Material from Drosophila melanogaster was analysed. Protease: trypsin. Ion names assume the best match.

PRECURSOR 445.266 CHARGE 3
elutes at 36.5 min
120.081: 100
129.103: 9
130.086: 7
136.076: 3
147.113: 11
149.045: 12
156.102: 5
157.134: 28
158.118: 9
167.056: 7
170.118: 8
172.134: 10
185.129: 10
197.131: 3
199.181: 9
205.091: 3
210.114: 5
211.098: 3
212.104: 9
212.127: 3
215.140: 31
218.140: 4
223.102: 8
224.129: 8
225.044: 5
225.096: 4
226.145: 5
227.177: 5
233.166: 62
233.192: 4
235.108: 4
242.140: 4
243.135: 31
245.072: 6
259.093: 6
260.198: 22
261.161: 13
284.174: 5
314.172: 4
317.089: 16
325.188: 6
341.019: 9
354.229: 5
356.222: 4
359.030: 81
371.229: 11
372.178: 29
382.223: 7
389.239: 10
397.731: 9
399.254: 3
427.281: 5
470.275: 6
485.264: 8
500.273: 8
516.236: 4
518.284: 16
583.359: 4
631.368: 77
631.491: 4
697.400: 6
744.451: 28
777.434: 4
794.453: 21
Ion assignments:
y(1)-H2O: 129.103
y(1)-NH3: 130.086
y(1): 147.113
a(2): 157.134
b(2): 185.129
y(2): 284.174
b(3): 314.172
y(7) 2+: 397.731
y(4): 470.275
y(5): 583.359
y(6): 697.400
y(7)-NH3: 777.434
y(7): 794.453
Assignment: ALEILPNLVSHK [good, 90%]
Modified residues: none | Cleavages seen: 8 of 11 | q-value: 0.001 | Protein match: T-complex protein 1 subunit theta (CCT8, Q7K3J0) | Protein positions: 139-150